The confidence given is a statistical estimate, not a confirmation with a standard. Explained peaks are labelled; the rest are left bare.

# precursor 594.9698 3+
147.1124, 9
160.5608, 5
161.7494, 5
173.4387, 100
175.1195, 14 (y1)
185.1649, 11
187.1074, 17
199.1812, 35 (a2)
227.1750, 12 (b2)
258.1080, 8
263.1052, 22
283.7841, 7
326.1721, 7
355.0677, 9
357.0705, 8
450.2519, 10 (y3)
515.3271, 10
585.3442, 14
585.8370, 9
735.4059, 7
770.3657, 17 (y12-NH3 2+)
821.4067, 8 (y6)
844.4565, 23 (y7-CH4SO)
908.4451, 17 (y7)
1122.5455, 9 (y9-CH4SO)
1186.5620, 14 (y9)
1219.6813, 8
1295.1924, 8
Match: ILQELDYSEEIM[Oxidation]KR
Chance of being right: 90%
PTMs: oxidation on M12
Calculated monoisotopic mass: 1781.8870 Da
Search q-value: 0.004
Species: Clostridioides difficile

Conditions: The sample material stems from Clostridioides difficile 630. RNA-binding proteins of Clostridium difficile strain 630 were captured from cell lysate with biotinylated bait RNAs on streptavidin beads and identified by mass spectrometry. Sample conditions: strain: 630; material: cell lysate; extract: RNA-bait pull-down eluate (streptavidin beads). Proteolytic enzyme: trypsin. How were the spectra acquired? On Orbitrap Fusion, using HCD.